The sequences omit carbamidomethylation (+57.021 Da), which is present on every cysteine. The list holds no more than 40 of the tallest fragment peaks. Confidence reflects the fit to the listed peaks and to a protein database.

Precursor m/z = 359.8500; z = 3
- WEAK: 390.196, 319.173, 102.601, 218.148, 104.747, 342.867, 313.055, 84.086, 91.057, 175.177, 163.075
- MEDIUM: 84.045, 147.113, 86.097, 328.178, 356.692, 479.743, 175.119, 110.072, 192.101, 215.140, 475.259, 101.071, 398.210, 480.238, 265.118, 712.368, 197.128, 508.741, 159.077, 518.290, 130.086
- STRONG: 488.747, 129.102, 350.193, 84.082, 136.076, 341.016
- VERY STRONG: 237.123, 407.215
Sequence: TYTGHKNEK
Assignment confidence: 0.99
Modifications: none; Molecular formula: C46H72N14O16; Monoisotopic mass: 1076.5251 Da; Matched intensity: 74%; Backbone bonds with an ion: 7 of 8; Neutral mass: 1076.528 Da
Peak assignments: y1 (147.113); y3 (390.196); y4 (518.290); y5^2 (328.178); y6 (712.368); y6^2 (356.692); y7^2 (407.215); y8^2 (488.747); b2 (265.118); y1-H2O (129.102); y1-NH3 (130.086); y5-H2O^2 (319.173); y7-H2O^2 (398.210); y8-H2O^2 (479.743); y8-NH3^2 (480.238); a2 (237.123); int TG (159.077); imm E-H2O (84.045); imm K-NH3 (84.082); imm H (110.072); imm Y (136.076)

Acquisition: The sample was sourced from Homo sapiens. Conditions of this sample: material: glioblastoma cell line cells. Precursor fragmentation: HCD.